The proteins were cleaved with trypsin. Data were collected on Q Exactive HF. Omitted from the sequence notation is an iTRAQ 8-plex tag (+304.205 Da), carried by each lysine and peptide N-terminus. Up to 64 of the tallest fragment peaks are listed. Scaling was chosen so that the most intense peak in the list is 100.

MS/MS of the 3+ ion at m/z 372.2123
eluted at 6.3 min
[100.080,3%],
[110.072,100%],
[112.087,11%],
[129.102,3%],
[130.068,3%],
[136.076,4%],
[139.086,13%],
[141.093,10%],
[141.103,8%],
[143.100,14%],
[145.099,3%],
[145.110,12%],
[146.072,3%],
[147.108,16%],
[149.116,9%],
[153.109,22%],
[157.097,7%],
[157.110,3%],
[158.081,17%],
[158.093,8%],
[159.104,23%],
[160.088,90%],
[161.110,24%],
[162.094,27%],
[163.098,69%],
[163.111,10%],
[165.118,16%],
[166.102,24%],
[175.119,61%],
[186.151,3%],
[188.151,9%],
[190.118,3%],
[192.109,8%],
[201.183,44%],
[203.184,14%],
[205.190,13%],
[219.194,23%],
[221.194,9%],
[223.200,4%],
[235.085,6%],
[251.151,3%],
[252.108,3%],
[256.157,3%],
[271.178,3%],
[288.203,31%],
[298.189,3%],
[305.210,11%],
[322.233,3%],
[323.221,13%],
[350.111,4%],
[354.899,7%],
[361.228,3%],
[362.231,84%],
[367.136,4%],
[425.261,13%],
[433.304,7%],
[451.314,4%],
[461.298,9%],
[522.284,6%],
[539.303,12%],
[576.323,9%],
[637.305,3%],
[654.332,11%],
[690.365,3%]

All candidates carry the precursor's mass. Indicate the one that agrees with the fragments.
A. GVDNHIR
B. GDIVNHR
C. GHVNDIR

Option A, GVDNHIR. Matches among the b and y ions: 9 for A, 2 for B and 3 for C.

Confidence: almost certain
Assignments:
175.119  y1
288.203  y2
425.261  y3
539.303  y4
654.332  y5
362.231  b1
461.298  b2
576.323  b3
690.365  b4
157.110  y1-H2O
158.093  y1-NH3
271.178  y2-NH3
522.284  y4-NH3
637.305  y5-NH3
433.304  a2
367.136  int DNH
110.072  H immonium
112.087  R-NH3 immonium
305.210  cleaved tag